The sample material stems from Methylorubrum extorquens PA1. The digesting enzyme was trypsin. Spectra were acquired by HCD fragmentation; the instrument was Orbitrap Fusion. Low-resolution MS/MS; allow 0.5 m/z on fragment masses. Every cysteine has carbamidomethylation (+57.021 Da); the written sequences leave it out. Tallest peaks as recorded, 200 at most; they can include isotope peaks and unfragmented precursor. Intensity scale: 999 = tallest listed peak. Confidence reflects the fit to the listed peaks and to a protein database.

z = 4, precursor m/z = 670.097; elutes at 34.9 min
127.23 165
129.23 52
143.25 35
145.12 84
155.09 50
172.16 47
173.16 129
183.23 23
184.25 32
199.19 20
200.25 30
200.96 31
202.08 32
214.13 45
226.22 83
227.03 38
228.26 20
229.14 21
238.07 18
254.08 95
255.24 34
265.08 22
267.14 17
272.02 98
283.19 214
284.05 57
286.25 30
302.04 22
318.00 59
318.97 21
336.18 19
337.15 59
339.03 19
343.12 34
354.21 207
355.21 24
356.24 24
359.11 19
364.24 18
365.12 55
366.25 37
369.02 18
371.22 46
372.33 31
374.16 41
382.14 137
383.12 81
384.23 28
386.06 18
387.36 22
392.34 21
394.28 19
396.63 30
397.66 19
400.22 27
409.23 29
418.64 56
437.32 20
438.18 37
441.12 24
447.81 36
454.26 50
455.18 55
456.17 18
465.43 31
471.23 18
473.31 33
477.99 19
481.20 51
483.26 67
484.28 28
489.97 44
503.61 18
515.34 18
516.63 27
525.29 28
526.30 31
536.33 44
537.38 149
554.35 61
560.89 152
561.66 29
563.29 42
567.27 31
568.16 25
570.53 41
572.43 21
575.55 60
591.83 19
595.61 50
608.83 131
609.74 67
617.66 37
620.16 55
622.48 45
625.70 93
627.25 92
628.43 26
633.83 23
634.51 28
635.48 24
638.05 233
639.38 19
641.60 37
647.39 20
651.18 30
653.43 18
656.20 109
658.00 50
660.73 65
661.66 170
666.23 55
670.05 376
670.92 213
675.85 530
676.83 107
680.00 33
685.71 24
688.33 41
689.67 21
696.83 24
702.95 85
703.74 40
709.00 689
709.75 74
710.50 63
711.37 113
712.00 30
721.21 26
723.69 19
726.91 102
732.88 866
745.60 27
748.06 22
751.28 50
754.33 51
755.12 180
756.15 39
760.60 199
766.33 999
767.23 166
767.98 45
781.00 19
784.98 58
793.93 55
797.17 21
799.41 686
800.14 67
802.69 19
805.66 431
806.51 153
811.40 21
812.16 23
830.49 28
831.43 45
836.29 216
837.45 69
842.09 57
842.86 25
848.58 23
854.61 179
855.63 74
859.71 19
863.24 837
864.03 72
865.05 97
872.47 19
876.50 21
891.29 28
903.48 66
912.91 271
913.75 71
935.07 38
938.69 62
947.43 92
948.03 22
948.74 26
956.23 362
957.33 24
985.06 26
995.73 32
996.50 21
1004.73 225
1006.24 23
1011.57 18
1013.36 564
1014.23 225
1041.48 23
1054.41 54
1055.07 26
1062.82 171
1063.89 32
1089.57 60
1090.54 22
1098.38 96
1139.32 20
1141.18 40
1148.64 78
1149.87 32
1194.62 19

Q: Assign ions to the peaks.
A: y22+++ = 766.33; y16++ = 863.24; y20+++ = 709.00; y23+++ = 799.41; y19++ = 1013.36; y19+++ = 675.85; y15++ = 805.66; y18++ = 956.23; y17++ = 912.91; y18+++ = 638.05; b3+ = 283.19; a4+ = 354.21; y14++ = 755.12; y20++ = 1062.82; a2+ = 127.23; y10++ = 560.89; b6-NH3+ or y15+++ = 537.38; b4+ = 382.14; y17+++ = 608.83; y13++ = 711.37; y2+ = 272.02; y21++ = 1098.38; b5+ = 483.26; b6+ = 554.35; b2+ = 155.09; b5+ M+1 = 484.28

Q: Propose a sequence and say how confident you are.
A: GPQVTAVNSVDTSTAEAAPPRREAPR [0.99]

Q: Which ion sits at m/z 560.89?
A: The ion observed at m/z 560.89 is y10++. It represents the last 10 residues (AAPPRREAPR), charge 2+.

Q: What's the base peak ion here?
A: Peak m/z 766.33 -> y22+++: the last 22 residues (TAVNSVDTSTAEAAPPRREAPR), charge 3+.

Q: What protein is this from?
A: Putative transcriptional regulator, cold shock protein (TK0001_2794, A0A1P8QSU0), residues 134 to 159 (other genes whose proteins hold it: 1).